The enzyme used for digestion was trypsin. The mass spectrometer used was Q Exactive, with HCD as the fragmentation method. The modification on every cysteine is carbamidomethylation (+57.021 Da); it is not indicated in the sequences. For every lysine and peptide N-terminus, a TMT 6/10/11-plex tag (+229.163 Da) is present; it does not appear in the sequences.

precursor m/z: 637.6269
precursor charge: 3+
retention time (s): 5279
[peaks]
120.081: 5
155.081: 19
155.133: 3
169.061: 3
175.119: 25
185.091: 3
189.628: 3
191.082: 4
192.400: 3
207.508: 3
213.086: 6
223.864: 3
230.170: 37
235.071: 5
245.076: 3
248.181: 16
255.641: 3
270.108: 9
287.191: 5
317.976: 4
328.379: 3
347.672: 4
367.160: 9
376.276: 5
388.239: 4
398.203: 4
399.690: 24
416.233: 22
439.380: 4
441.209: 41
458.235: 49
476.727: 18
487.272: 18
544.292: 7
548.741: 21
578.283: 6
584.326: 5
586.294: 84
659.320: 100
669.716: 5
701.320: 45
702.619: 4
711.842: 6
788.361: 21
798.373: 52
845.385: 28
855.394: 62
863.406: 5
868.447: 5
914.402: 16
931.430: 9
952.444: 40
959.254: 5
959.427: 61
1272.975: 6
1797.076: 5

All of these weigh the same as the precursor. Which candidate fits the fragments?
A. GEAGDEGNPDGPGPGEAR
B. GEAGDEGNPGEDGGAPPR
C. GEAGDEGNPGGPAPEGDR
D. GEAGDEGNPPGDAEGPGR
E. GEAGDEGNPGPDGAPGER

Candidate E, GEAGDEGNPGPDGAPGER.

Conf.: very high, 99%
Explained peaks: 175.119 -> y1 | 458.235 -> y4 | 586.294 -> y6 | 701.320 -> y7 | 798.373 -> y8 | 399.690 -> y8²⁺ | 855.394 -> y9 | 952.444 -> y10 | 476.727 -> y10²⁺ | 287.191 -> b1 | 416.233 -> b2 | 487.272 -> b3 | 544.292 -> b4 | 659.320 -> b5 | 788.361 -> b6 | 845.385 -> b7 | 959.427 -> b8 | 441.209 -> y4-NH3 | 388.239 -> a2 | 931.430 -> a8 | 155.081 -> internal PG | 185.091 -> internal PD-CO | 213.086 -> internal PD | 245.076 -> internal DE | 270.108 -> internal GPD | 367.160 -> internal PGPD | 230.170 -> tag ion